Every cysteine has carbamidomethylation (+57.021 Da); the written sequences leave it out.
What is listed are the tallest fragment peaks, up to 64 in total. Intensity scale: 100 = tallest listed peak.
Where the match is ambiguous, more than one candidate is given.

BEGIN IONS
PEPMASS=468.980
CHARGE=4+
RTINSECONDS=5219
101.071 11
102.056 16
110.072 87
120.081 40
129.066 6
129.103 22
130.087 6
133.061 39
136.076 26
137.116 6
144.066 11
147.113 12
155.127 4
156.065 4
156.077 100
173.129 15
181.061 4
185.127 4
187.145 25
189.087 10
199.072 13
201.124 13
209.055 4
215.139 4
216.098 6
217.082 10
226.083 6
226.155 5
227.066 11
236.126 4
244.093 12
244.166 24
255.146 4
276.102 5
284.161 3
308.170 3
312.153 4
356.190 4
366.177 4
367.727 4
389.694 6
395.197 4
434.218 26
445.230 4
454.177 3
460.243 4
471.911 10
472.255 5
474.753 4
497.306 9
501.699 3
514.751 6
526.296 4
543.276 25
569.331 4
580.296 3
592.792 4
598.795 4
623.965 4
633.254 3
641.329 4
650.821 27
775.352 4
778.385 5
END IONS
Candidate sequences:
  DQDTLSQHGIHDGLTVH (prob. 99%)
Elemental formula: C78H121N25O29
Share of listed intensity explained: 60%
Source protein: Ubiquilin-1 (UBQLN1, Q9UMX0)
Precursor neutral mass: 1871.891 Da
Residues the ladder does not order: D1-Q2, D3-T4, S6-Q7, G9-I10, G13-L14
Peak labels:
* 156.077 = y1+
* 255.146 = y2+
* 356.190 = y3+
* 526.296 = y5+
* 641.329 = y6+
* 778.385 = y7+
* 389.694 = y7++
* 474.753 = y9++
* 543.276 = y10++
* 650.821 = y12++
* 434.218 = y12+++
* 471.911 = y13+++
* 244.093 = b2+
* 598.795 = y11-NH3++
* 226.083 = b2-H2O+
* 227.066 = b2-NH3+
* 216.098 = a2+
* 173.129 = int LS-CO
* 187.145 = int TL-CO
* 189.087 = int DT-CO
* 199.072 = int DT-H2O
* 201.124 = int LS
* 215.139 = int TL
* 217.082 = int DT
* 308.170 = int HGI
* 366.177 = int IHD
* 445.230 = int HGIH
* 101.071 = immonium Q
* 110.072 = immonium H

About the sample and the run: Species of origin: Homo sapiens. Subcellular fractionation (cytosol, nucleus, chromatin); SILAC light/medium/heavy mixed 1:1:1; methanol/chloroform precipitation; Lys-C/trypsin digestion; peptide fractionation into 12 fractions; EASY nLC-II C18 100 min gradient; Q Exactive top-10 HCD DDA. Conditions of this sample: material: cultured cells; method: SILAC triplex (light, medium, heavy), Q Exactive HCD DDA; mixed cell types: embryonic stem cells, embryonic stem cell-derived MSC, bone marrow-derived MSC; extract: cytosolic protein fraction; fraction: 3. Fragment ions were generated by HCD.